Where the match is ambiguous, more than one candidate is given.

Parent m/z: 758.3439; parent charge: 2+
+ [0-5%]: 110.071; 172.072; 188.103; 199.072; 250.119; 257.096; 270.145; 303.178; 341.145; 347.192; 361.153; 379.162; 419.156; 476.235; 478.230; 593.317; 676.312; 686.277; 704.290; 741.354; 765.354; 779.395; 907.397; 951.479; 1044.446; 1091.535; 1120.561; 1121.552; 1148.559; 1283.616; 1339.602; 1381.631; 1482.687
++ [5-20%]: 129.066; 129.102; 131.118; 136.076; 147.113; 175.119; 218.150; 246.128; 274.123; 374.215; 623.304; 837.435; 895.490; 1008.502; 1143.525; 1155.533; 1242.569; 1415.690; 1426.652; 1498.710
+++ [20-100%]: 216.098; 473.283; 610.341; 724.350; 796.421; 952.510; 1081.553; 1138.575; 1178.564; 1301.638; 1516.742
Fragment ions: {"y1": 147.11, "y2": 218.15, "y3": 347.19, "y4": 476.24, "y5": 623.30, "y6": 724.35, "y7": 837.44, "y8": 951.48, "y9": 1008.50, "y10": 1155.53, "y11": 1242.57, "b2": 274.12, "b3": 361.15, "y1-H2O": 129.10, "y10-CH4SO": 1091.54, "y11-CH4SO": 1178.56, "a2": 246.13}
Peptide call: LC[+57.0215]SM[+15.9949]GNITFEEAK [90%]
Chemical formula: C63H102N16O23S2 | Monoisotopic mass: 1514.6745 Da | Error: -0.8 ppm | Bond coverage: 11 of 12 | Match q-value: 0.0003 | Precursor neutral mass: 1514.673 Da | Order not fixed by the main ion series: L1-C2

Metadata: The protein sample was treated with trypsin for digestion. The peptides were measured on Orbitrap Exploris 480.